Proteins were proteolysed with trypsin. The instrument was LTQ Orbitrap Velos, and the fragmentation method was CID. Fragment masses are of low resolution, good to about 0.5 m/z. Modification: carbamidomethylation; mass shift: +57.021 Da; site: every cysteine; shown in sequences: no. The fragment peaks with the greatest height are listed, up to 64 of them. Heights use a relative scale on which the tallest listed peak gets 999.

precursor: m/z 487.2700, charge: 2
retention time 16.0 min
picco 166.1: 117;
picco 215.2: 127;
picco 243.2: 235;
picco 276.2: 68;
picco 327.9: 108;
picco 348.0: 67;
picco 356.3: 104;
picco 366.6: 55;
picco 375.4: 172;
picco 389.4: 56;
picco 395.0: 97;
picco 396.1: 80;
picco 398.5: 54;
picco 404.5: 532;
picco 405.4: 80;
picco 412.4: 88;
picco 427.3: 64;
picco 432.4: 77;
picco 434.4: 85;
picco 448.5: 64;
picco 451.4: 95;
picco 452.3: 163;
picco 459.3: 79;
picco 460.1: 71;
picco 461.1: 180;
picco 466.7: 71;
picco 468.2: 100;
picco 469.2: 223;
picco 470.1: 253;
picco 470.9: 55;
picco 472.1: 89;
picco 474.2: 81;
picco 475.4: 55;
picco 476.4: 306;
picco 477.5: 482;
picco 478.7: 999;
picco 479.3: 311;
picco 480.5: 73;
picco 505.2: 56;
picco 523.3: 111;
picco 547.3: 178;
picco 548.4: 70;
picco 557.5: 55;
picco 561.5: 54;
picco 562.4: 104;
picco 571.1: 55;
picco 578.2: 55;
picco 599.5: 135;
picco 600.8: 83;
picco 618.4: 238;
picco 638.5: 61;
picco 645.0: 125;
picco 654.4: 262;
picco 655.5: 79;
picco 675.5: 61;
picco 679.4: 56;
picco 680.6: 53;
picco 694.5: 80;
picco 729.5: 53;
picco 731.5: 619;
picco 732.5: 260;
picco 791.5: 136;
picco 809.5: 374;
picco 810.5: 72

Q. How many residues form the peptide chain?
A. Its length is 9 residues.

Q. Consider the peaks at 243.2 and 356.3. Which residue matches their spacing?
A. The two peaks differ by 113.1; this matches leucine or isoleucine (L/I), residue mass 113.1.

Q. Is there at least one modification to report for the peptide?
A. None to report.

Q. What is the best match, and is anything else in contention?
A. IELADGTVR
Confidence: highly likely, 95%

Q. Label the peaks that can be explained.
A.
a2: 215.2
b2: 243.2
b3: 356.3
y3: 375.4
b4: 427.3
y4: 432.4
precursor-H2O(2+): 478.7
y5: 547.3
y5+i: 548.4
b6: 599.5
y6: 618.4
y7: 731.5
y7+i: 732.5

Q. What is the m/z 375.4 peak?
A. The peak at m/z 375.4 comes from y3, that is, the last 3 residues (TVR), charge 1+.

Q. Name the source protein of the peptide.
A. Vacuolar proton pump subunit B (LINF_280031400, A0A6L0XIY2), residues 63 to 71.

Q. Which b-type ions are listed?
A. b2, b3, b4 and b6.